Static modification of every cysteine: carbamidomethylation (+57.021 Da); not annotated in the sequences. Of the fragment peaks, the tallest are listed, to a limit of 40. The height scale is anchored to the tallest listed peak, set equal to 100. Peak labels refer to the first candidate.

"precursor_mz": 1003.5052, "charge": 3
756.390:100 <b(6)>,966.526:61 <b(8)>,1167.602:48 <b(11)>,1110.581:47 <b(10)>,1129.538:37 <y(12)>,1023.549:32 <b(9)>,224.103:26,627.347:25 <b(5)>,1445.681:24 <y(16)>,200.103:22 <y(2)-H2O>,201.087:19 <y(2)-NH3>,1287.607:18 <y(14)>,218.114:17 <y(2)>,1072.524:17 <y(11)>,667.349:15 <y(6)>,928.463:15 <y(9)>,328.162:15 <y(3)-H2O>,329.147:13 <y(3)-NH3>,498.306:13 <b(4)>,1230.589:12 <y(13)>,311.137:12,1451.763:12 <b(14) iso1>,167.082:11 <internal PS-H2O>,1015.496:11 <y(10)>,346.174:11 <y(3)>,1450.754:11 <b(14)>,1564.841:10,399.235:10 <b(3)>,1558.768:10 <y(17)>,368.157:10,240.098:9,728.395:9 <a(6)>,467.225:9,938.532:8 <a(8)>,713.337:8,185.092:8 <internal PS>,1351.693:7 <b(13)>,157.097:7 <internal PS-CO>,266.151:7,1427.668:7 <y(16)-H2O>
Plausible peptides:
1. RLEVEEPLGSGPSVLGTGTGGSGGFHLAQQA (confidence 0.99)
PTMs: none; Formula: C129H206N38O45; Calculated mass: 3007.4999 Da; Intensity explained: 88%; Precursor neutral mass: 3007.494 Da

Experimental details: Sample organism: Homo sapiens. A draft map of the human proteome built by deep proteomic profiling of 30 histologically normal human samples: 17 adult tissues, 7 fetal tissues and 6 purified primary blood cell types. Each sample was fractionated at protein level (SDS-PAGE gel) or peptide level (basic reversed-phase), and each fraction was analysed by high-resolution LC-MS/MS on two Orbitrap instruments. Experimental condition: clinical group: histologically normal; time: adult; material: monocytes; extract: basic reversed-phase peptide fractionation; method: basic reversed-phase fractionation, LTQ Orbitrap Velos; fraction: 25. How were the ions fragmented? By HCD.